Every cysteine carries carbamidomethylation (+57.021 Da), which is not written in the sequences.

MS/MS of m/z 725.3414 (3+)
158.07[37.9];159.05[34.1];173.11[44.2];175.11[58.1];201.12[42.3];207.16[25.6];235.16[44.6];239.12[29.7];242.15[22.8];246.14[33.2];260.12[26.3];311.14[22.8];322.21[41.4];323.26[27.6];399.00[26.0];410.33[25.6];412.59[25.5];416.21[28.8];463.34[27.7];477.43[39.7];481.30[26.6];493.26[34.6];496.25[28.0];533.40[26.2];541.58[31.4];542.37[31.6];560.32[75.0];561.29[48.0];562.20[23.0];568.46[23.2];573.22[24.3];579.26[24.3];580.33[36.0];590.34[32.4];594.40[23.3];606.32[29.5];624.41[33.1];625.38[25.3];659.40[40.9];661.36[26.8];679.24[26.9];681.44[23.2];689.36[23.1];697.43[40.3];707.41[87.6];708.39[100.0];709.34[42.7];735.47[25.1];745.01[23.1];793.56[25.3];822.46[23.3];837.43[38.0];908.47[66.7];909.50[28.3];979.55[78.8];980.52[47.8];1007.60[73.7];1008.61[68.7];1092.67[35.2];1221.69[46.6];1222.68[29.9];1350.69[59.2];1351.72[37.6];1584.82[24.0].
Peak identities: y1 +R at 175.11 | y2 +F at 322.21 | y4 +EE at 580.33 | y5 +E at 709.34 | y6 +Q at 837.43 | y7 +A at 908.47 | y8 +A at 979.55 | y9 +L at 1092.67 | y10 +E at 1221.69 | y11 +E at 1350.69 | y13 +PH at 1584.82 | b5 at 590.34 | b8^2 +PHE at 477.43 | b9^2 +E at 541.58 | y12-H2O^2 at 735.47 | b2-H2O at 239.12 | y7 M+1 at 909.50 | y8 M+1 at 980.52 | y10 M+1 at 1222.68 | y11 M+1 at 1351.72
ID: KQMAMPHEELAAQEEEFR (confidence 0.99)
Modifications: none
Monoisotopic mass: 2172.9932 Da
Backbone bonds with an ion: 11 of 17
Source protein: Paraflagellar rod protein (Tb03.5L5.480, Q580U4)
Measured neutral mass: 2173.002 Da
Residues whose order the peaks leave open: K1-M5, P6-H7

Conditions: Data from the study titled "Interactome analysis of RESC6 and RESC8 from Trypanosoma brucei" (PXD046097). Sample organism: Trypanosoma brucei. Protease: trypsin. MS instrument: Orbitrap Fusion Lumos | fragmentation: HCD. Low-resolution MS/MS; allow 0.5 m/z on fragment masses.